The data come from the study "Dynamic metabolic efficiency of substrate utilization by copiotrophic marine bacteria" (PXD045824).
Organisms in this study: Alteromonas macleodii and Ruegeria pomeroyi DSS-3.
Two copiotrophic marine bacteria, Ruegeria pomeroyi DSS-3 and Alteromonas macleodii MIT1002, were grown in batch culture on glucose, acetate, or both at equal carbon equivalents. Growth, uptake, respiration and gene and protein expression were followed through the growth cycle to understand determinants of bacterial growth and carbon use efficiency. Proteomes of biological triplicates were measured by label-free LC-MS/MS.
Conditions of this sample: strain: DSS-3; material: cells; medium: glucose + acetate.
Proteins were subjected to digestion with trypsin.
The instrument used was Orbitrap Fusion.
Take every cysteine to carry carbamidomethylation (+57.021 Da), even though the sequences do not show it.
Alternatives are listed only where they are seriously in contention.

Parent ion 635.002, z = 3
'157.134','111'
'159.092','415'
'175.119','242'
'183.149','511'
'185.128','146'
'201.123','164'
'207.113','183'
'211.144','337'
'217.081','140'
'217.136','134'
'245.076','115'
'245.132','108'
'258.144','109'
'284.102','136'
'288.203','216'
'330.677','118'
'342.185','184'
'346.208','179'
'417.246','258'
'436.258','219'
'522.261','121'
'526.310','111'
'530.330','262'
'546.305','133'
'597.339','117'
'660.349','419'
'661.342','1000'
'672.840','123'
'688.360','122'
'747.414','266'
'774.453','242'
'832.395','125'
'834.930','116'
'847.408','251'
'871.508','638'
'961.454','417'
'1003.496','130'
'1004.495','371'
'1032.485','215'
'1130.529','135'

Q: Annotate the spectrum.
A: 346.208 y3 +AQK; 417.246 y4 +A; 530.330 y5 +L; 774.453 y7 +IM; 871.508 y8 +P; 436.258 y8 2+; 546.305 b4; 847.408 b6 +DW; 961.454 b7 +N; 1032.485 b8 +A; 258.144 y2-NH3; 1004.495 a8; 157.134 internal LA-CO; 183.149 internal PI-CO; 185.128 internal LA; 211.144 internal PI; 217.136 internal IM-CO; 245.132 internal IM; 342.185 internal PIM; 526.310 internal PIMLA; 159.092 imm(W)

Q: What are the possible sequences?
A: FREIDWNAPIMLAAQK (near certain, 99%)